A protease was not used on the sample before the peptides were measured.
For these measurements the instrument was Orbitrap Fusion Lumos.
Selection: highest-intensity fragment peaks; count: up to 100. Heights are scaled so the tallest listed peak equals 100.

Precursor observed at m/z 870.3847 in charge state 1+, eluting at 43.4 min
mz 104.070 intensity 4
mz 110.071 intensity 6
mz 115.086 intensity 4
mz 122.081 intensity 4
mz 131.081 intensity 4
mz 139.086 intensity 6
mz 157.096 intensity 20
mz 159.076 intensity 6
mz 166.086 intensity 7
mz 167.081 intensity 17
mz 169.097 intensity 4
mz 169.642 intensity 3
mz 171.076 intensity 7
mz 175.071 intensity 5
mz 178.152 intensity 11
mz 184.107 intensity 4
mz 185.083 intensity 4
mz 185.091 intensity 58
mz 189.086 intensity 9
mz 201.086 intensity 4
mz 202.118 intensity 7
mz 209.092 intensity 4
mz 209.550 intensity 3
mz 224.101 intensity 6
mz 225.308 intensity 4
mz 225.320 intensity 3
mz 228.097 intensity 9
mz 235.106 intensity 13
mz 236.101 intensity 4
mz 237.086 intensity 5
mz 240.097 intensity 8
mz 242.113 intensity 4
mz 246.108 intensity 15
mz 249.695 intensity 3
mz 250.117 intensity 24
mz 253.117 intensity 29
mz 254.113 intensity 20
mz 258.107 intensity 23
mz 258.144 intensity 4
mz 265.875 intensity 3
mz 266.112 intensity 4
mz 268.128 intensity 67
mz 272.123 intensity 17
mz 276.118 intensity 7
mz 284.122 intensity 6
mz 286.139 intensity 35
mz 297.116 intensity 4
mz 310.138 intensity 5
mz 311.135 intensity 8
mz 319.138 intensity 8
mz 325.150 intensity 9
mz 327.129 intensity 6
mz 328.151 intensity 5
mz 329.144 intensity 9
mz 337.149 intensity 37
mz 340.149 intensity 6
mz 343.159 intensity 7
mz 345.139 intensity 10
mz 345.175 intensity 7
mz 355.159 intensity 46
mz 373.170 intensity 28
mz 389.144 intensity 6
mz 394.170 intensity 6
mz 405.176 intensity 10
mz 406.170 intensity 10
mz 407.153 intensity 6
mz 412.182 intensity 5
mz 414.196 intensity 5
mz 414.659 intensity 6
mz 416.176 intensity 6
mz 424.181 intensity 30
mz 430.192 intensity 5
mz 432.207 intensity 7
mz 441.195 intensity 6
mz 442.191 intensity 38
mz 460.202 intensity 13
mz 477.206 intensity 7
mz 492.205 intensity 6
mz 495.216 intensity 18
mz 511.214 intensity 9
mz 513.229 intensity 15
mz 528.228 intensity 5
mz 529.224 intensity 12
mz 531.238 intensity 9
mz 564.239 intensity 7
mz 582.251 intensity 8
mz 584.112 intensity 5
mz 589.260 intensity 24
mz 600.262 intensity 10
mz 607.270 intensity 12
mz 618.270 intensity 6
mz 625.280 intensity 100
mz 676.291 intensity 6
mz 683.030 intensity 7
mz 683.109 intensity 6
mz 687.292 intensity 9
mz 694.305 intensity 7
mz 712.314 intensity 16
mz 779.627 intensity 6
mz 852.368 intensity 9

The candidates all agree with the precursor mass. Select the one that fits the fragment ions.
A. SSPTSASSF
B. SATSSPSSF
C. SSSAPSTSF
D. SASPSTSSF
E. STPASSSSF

Answer: D
b and y ions matched in the spectrum: 9 for A, 7 for B, 6 for C, 13 for D and 7 for E.

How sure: almost certain
Peak assignments: a2 at 131.081 | b2 at 159.076 | y1 at 166.086 | y2-H2O at 235.106 | b3 at 246.108 | y2 at 253.117 | int SPS-H2O at 254.113 | int STS-H2O at 258.107 | int PST-H2O at 268.128 | int SPS at 272.123 | int STS at 276.118 | int PST at 286.139 | b4-H2O at 325.150 | y3 at 340.149 | b4 at 343.159 | int SPST at 373.170 | b5-H2O at 412.182 | b5 at 430.192 | y4 at 441.195 | int PSTSS at 460.202 | b6-H2O at 513.229 | y5 at 528.228 | b6 at 531.238 | b7-H2O at 600.262 | y6-H2O at 607.270 | b7 at 618.270 | y6 at 625.280 | b8-H2O at 687.292 | y7-H2O at 694.305 | y7 at 712.314 | prec-H2O at 852.368